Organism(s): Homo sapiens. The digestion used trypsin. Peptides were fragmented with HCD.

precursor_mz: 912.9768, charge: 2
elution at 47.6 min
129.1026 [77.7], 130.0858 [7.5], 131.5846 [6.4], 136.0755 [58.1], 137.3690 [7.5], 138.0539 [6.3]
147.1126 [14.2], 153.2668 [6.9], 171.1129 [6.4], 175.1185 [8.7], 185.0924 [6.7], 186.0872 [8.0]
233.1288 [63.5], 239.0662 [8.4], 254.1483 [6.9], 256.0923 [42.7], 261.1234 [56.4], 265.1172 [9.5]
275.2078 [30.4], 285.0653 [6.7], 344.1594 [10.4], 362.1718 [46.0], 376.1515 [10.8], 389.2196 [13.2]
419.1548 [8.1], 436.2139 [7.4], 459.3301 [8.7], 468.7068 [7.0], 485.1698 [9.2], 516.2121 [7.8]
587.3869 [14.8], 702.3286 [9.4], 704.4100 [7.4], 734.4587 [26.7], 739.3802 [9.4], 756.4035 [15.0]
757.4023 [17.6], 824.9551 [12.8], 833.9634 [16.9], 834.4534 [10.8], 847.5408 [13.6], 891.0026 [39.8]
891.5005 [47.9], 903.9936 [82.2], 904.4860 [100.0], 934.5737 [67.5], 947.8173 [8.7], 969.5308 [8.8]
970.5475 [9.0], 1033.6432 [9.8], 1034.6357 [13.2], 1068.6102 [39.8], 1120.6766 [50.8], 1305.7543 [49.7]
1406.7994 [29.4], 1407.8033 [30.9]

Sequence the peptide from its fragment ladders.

The neutral mass calculated from the precursor m/z 912.9768 and charge 2+ is 1823.939 Da.

y ions read from the C-terminal end; the starting point is water plus a proton (19.018):
y1 147.1126: +128.0948 = K
y2 275.2078: +128.0952 = K
y4 459.3301: +184.1223 = tentatively A + L/I, order unknown
y5 587.3869: +128.0568 = Q
y6 734.4587: +147.0718 = F
y7 847.5408: +113.0821 = L/I
y8 934.5737: +87.0329 = S
y9 1033.6432: +99.0695 = V
y10 1120.6766: +87.0334 = S
y12 1305.7543: +185.0777 = tentatively A + N, or G + Q, order unknown
y13 1406.7994: +101.0451 = T
Final y -> MH+: 418.15 = residues not identified by this step

Start at 1.007 (a proton) and follow the b series from the N-terminus:
b? 256.0923: +255.0850 = residues not identified by this step
b? 419.1548: +163.0625 = Y

So far the sequence reads [255.0850 Da]YT[185.0777 Da]SVSLFQ[184.1223 Da]KK, with masses in place of the unread parts. Mass does not tell L from I, so L stands for either.

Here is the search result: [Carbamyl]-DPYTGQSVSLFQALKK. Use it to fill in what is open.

- [Carbamyl]-DP: calculated 255.086, observed 255.0850
- GQ: calculated 185.080, observed 185.0777
- AL: calculated 184.121, observed 184.1223
The whole peptide comes to 1823.942 Da, against 1823.939 measured.

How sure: 99%
Marked peaks:
mz,ion
129.1026,y1-H2O
130.0858,y1-NH3
136.0755,imm. Y
147.1126,y1
256.0923,b2
275.2078,y2
344.1594,internal-PYT-H2O
362.1718,internal-PYT
389.2196,internal-LFQ
419.1548,b3
459.3301,y4
587.3869,y5
734.4587,y6
824.9551,y15-H2O^2
833.9634,y15^2
847.5408,y7
934.5737,y8
1033.6432,y9
1120.6766,y10
1305.7543,y12
1406.7994,y13
1407.8033,y13 13C